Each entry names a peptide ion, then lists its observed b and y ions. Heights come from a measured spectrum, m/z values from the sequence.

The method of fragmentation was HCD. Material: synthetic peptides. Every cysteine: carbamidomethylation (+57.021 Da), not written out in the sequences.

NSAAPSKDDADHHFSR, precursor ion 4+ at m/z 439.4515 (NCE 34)
(1099.455, 18) (y9), (984.428, 11) (y8), (706.321, 42) (y12++), (683.337, 31) (y5), (657.795, 78) (y11++), (614.279, 40) (y10++), (550.231, 52) (y9++), (546.278, 72) (y4)
(494.896, 21) (y13+++), (492.718, 24) (y8++), (471.216, 100) (y12+++), (435.204, 15) (y7++), (409.219, 76) (y3), (399.686, 10) (y6++), (342.172, 73) (y5++), (273.643, 75) (y4++)
(262.151, 30) (y2), (202.082, 15) (b2), (175.119, 53) (y1)

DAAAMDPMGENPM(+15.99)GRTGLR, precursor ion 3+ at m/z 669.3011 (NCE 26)
(910.416, 23) (y17++), (874.897, 41) (y16++), (839.379, 56) (y15++), (806.430, 6) (y7), (773.859, 44) (y14++), (716.345, 100) (y13++), (667.819, 1) (y12++), (575.213, 2) (b6)
(460.186, 4) (b5), (329.146, 22) (b4), (258.108, 37) (b3), (187.071, 26) (b2), (175.119, 2) (y1)

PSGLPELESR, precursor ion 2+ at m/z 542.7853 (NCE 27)
(987.511, 20) (y9), (900.479, 18) (y8), (843.457, 3) (y7), (823.420, 2) (b8), (730.373, 100) (y6), (694.377, 1) (b7), (633.320, 3) (y5), (581.293, 1) (b6)
(504.278, 3) (y4), (452.250, 1) (b5), (391.194, 1) (y3), (365.690, 5) (y6++), (355.198, 41) (b4), (262.151, 5) (y2), (242.114, 20) (b3), (185.092, 11) (b2)
(175.119, 1) (y1)

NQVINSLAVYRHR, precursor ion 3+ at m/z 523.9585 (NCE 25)
(769.420, 1) (b7), (728.413, 2) (y12++), (698.378, 1) (b12++), (664.383, 100) (y11++), (629.849, 1) (b11++), (614.849, 78) (y10++), (558.307, 26) (y9++), (501.286, 4) (y8++)
(457.770, 2) (y7++), (455.261, 1) (b4), (401.228, 1) (y6++), (365.709, 1) (y5++), (342.177, 10) (b3), (316.175, 1) (y4++), (312.178, 1) (y2), (243.109, 26) (b2)
(175.119, 2) (y1)

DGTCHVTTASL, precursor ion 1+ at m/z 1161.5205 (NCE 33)
(1030.426, 9) (b10), (943.394, 17) (b9), (872.357, 13) (b8), (771.309, 28) (b7), (728.394, 10) (y7), (670.261, 97) (b6), (571.193, 100) (b5), (492.266, 2) (y5)
(434.134, 4) (b4), (274.103, 2) (b3)

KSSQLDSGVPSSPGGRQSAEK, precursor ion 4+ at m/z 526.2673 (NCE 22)
(902.458, 10) (b9), (803.389, 15) (b8), (779.876, 1) (y16++), (746.368, 1) (b7), (722.363, 2) (y15++), (678.847, 3) (y14++), (659.336, 2) (b6), (650.336, 1) (y13++)
(600.802, 100) (y12++), (552.276, 2) (y11++), (544.309, 1) (b5), (520.253, 5) (y16+++), (508.760, 2) (y10++), (500.259, 1) (b10++), (451.733, 10) (b9++), (434.225, 1) (y4)
(433.893, 1) (y13+++), (431.225, 1) (b4), (402.198, 3) (b8++), (400.870, 49) (y12+++), (373.688, 1) (b7++), (330.172, 1) (b6++), (216.134, 2) (b2), (147.113, 1) (y1)

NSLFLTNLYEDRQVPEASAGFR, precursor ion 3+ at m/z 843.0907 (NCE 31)
(1163.595, 20) (y20++), (1107.053, 100) (y19++), (1061.537, 6) (y10), (1033.519, 76) (y18++), (976.977, 78) (y17++), (926.453, 35) (y16++), (834.410, 59) (y8), (812.889, 28) (y14++)
(737.358, 3) (y7), (731.358, 5) (y13++), (666.836, 10) (y12++), (609.323, 34) (y11++), (608.315, 12) (y6), (537.278, 5) (y5), (462.235, 15) (b4), (417.709, 7) (y8++)
(315.166, 54) (b3), (202.082, 33) (b2), (175.119, 19) (y1)